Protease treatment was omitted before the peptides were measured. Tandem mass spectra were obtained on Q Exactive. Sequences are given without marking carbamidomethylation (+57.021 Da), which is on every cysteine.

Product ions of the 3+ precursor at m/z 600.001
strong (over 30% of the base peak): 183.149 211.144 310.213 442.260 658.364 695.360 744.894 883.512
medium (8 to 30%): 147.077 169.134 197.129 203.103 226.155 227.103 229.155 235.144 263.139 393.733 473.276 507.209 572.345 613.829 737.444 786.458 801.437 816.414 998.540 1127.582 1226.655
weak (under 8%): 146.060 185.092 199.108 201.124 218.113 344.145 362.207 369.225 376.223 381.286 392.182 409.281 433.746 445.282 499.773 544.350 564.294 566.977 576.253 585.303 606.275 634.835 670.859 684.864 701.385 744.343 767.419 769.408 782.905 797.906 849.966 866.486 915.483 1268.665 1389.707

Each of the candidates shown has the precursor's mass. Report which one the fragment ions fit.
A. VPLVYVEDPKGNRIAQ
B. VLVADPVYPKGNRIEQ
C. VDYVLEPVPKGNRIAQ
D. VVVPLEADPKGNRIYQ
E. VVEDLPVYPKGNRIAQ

A, that is, VPLVYVEDPKGNRIAQ. For the b and y ions, the match counts are 23 for A, 2 for B, 10 for C, 2 for D and 9 for E.

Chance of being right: 0.99
Labelled peaks:
- y1+, 147.077
- a2+, 169.134
- int(PL-CO), 183.149
- b2+, 197.129
- int(PL), 211.144
- y2+, 218.113
- int(PK), 226.155
- int(VY-CO), 235.144
- int(VY), 263.139
- b3+, 310.213
- int(VED), 344.145
- int(VYV), 362.207
- int(LVY), 376.223
- a4+, 381.286
- int(YVE), 392.182
- y7++, 393.733
- b4+, 409.281
- y8-NH3++, 433.746
- y8++, 442.260
- int(PLVY), 473.276
- y9++, 499.773
- int(YVED), 507.209
- a5+, 544.350
- y10++, 564.294
- y15+++, 566.977
- b5+, 572.345
- y11++, 613.829
- y6+, 658.364
- y12++, 695.360
- int(PLVYVE), 701.385
- y13++, 744.894
- y7+, 786.458
- y14++, 801.437
- y15++, 849.966
- y8-NH3+, 866.486
- y8+, 883.512
- b8+, 915.483
- y9+, 998.540
- y10+, 1127.582
- y11+, 1226.655
- y12+, 1389.707